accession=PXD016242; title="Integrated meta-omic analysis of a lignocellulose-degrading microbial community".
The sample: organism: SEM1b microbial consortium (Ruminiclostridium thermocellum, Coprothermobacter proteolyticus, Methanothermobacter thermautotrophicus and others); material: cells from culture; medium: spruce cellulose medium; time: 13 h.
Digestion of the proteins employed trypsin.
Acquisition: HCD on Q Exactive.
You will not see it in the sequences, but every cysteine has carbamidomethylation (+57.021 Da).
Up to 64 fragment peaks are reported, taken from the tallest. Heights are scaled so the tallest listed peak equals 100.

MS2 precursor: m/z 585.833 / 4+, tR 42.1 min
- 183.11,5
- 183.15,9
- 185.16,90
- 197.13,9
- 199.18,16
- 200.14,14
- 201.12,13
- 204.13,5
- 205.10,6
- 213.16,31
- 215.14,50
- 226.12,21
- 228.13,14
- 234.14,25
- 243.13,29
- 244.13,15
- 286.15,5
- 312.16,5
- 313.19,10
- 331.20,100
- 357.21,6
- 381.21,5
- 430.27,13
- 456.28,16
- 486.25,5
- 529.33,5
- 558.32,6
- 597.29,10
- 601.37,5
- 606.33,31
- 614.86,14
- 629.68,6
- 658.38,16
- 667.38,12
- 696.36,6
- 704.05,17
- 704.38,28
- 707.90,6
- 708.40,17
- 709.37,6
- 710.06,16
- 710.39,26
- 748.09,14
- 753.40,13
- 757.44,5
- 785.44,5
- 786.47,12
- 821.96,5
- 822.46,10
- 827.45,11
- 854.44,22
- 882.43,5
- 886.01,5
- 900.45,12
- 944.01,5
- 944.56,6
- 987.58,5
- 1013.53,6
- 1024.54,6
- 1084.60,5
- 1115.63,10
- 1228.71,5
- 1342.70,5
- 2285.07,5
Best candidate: VLEIDKEVWIESIKEVVPSK (very strong)
Formula: C108H178N24O33
Intensity explained: 62%
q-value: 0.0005
Protein: Indolepyruvate ferredoxin oxidoreductase subunit beta (Cthe_0614, A3DD20)
Location: 156-175
Neutral mass: 2339.303 Da
Annotated peaks: {"331.20": "y(3)", "185.16": "a(2)", "215.14": "int(LE-CO)", "213.16": "b(2)", "243.13": "int(LE)", "710.39": "y(18)+++ iso1", "234.14": "y(2)", "658.38": "y(6)", "710.06": "y(18)+++", "456.28": "int(KEVV)", "244.13": "int(DK)", "614.86": "y(11)++", "201.12": "int(SI)", "430.27": "y(4)", "786.47": "y(7)", "827.45": "b(7)", "313.19": "y(3)-H2O", "1115.63": "y(10)", "822.46": "y(14)++ iso1", "197.13": "int(VP)", "558.32": "y(10)++", "357.21": "int(IDK)", "707.90": "y(12)++", "821.96": "y(14)++", "886.01": "y(15)++", "183.11": "int(SI-H2O)", "486.25": "int(EIDK)", "286.15": "int(VW)", "757.44": "y(13)++", "529.33": "y(5)", "1228.71": "y(11)"}